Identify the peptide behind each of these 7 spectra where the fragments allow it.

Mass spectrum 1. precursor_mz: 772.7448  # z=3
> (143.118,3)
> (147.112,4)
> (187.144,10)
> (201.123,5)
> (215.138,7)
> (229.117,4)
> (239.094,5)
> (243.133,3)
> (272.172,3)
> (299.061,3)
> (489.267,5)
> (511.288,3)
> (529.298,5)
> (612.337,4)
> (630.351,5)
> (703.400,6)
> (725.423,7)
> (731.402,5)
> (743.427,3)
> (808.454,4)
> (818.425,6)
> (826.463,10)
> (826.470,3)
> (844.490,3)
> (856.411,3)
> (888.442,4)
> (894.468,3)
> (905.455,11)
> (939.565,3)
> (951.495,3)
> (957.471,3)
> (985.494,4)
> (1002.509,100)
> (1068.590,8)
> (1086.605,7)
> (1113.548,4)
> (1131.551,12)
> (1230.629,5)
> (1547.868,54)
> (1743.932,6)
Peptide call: TLTGK(+27.99)TITLEVEPSDTIENVK [0.85]
Modifications: formylation on K5 | Mass error: +0.8 ppm | Intensity explained: 68% | Measured neutral mass: 2315.213 Da
Explained peaks: 147.112 is y1 | 187.144 is a2 | 201.123 is int(EV-28) | 215.138 is b2 | 229.117 is int(EV) | 243.133 is int(LE) | 489.267 is y4 | 511.288 is b5-18 | 529.298 is b5 | 612.337 is b6-18 | 630.351 is b6 | 703.400 is y6 | 725.423 is b7-18 | 743.427 is b7 | 818.425 is y7 | 826.470 is b8-18 | 894.468 is y16^2 | 905.455 is y8 | 985.494 is y9-17 | 1002.509 is y9 | 1068.590 is b10-18 | 1086.605 is b10 | 1113.548 is y10-18 | 1131.551 is y10 | 1230.629 is y11

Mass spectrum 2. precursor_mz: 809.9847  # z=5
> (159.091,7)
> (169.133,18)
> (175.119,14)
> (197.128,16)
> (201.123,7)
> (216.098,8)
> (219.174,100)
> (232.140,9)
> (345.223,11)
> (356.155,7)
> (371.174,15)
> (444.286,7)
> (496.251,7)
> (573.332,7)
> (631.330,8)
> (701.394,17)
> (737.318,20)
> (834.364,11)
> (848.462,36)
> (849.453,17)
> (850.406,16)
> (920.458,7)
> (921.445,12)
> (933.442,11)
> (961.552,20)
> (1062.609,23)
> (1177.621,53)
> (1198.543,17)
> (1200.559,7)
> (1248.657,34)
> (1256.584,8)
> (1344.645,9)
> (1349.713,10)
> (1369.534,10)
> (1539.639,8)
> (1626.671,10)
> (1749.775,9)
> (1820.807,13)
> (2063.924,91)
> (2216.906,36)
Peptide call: AHN(+0.98)QDLGLAGSC(+57.02)LPVFSTLPFAYC(+57.02)NIHQVC(+57.02)HYAQR [0.65]; AHNQ(+0.98)DLGLAGSC(+57.02)LPVFSTLPFAYC(+57.02)NIHQVC(+57.02)HYAQR [0.15]
Measured neutral mass: 4044.887 Da
Explained peaks (best match): 175.119 is y1 | 216.098 is int(AGS) | 371.174 is int(C(+57.02)LP) | 737.318 is b7 | 834.364 is y6 | 850.406 is b8 | 921.445 is b9 | 933.442 is y7 | 1198.543 is y9 | 1256.584 is y20^2 | 2063.924 is y16

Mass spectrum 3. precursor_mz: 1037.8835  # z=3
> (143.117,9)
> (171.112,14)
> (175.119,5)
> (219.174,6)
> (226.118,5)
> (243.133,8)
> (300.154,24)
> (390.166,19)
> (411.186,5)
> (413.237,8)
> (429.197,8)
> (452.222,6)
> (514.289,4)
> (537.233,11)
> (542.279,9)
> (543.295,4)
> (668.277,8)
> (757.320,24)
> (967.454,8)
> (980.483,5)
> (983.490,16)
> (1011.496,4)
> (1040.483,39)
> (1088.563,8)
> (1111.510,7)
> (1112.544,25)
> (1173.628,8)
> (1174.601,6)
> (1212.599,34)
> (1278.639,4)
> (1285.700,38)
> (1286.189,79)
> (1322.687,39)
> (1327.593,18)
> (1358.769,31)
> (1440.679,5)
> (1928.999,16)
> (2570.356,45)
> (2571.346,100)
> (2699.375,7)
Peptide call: GLELEPGAGLFVAQAGGADPDK(+14.02)FQGVIAELK [0.20]; GLELEPGAGLFVAQAGGADPDKFQGVIAELK(+14.02) [0.10]
Measured neutral mass: 3110.629 Da
Explained peaks (best match): 143.117 is a2 | 171.112 is b2 | 226.118 is int(PGA) | 300.154 is b3 | 413.237 is b4 | 514.289 is a5 | 542.279 is b5 | 543.295 is int(PGAGLF) | 1358.769 is y12 | 1928.999 is y19 | 2570.356 is y26 | 2571.346 is y26 iso1 | 2699.375 is y27

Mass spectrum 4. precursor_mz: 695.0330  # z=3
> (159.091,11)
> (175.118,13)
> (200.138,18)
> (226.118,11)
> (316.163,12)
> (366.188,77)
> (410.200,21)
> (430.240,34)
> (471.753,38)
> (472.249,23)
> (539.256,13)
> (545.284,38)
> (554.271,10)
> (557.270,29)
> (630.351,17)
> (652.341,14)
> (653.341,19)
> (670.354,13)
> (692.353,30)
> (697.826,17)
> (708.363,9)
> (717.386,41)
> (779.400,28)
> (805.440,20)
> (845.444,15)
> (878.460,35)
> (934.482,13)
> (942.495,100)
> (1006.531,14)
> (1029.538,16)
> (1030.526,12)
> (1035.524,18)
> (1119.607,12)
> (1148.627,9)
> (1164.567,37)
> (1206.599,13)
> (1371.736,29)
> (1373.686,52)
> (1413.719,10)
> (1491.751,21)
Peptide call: (+26.02)-GGTPAFLPSSLSPQSSLPASR [0.60]
Measured neutral mass: 2082.077 Da
Explained peaks: 175.118 is y1 | 226.118 is int(PQ) | 316.163 is y3-17 | 410.200 is b5 | 430.240 is y4 | 471.753 is y9^2 | 539.256 is b6-18 | 557.270 is b6 | 630.351 is y6 | 652.341 is b7-18 | 670.354 is b7 | 717.386 is y7 | 845.444 is y8 | 942.495 is y9 | 1029.538 is y10 | 1413.719 is y14

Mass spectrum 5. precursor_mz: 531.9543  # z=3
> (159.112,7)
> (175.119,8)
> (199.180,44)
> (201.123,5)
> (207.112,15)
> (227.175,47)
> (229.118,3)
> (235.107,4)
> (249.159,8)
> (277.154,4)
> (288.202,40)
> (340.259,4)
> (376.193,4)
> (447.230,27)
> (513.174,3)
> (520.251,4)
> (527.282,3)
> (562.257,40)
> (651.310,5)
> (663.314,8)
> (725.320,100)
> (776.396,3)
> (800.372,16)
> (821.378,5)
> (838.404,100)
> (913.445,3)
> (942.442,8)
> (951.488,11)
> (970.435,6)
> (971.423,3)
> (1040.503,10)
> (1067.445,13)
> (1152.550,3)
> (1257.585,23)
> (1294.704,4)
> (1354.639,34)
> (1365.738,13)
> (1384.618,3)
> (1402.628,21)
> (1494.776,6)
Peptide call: VEASISK(+14.02)ANSFLGEK [0.25]
Measured neutral mass: 1592.841 Da
Explained peaks: 201.123 is a2 | 229.118 is b2 | 776.396 is y7-18 | 1294.704 is y12 | 1365.738 is y13 | 1494.776 is y14

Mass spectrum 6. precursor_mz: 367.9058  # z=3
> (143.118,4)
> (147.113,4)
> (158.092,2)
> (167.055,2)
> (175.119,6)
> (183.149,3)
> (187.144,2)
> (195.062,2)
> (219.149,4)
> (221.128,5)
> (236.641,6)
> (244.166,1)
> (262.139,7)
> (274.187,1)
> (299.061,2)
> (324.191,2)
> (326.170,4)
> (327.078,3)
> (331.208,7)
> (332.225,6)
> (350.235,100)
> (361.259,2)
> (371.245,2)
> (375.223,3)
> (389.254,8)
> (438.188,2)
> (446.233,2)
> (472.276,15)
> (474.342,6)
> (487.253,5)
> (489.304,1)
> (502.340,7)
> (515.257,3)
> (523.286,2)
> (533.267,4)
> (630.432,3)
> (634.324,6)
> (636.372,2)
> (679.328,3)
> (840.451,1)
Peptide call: K(+14.02)FVIKPIDK [0.90]
Modifications: methylation on K1 | Mass error: -0.2 ppm | Intensity explained: 27% | Measured neutral mass: 1100.696 Da
Explained peaks: 147.113 is y1 | 236.641 is y4^2 | 262.139 is y2 | 326.170 is int(PID) | 361.259 is a3 | 371.245 is b3-18 | 375.223 is y3 | 389.254 is b3 | 472.276 is y4 | 474.342 is a4 | 502.340 is b4 | 630.432 is b5

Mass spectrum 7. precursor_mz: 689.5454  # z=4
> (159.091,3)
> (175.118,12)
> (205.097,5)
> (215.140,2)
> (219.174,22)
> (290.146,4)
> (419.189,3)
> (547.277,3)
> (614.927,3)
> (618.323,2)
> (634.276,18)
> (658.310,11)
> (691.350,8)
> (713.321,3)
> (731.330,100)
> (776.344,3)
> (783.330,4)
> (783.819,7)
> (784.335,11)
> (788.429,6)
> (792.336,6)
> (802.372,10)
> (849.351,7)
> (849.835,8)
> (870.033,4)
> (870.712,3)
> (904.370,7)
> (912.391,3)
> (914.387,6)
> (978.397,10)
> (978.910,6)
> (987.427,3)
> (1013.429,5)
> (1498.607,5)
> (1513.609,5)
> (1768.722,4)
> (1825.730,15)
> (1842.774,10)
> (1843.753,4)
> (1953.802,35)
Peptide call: FGQDFSTFLEAGVEMAGQAPSQEDR + a calcium ion in place of two protons (+37.947 Da) (site open) [0.40]
Measured neutral mass: 2754.152 Da
Explained peaks: 175.118 is y1 | 205.097 is b2 | 290.146 is y2 | 419.189 is y3 | 634.276 is y5 | 713.321 is y6-18 | 731.330 is y6 | 783.330 is b7 | 783.819 is y15-17^2 | 792.336 is y15^2 | 802.372 is y7 | 904.370 is y17-18^2 | 912.391 is b8-18 | 978.397 is y18-17^2 | 1768.722 is b16 | 1825.730 is b17 | 1953.802 is b18

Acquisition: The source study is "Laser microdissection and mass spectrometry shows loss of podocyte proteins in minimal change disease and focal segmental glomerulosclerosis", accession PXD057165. Biological source: Homo sapiens. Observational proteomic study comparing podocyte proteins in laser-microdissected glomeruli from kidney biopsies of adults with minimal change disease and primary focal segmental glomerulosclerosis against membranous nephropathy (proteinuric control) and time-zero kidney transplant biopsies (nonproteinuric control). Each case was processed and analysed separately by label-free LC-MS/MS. The proteins underwent trypsin digestion. Spectra were acquired on Q Exactive.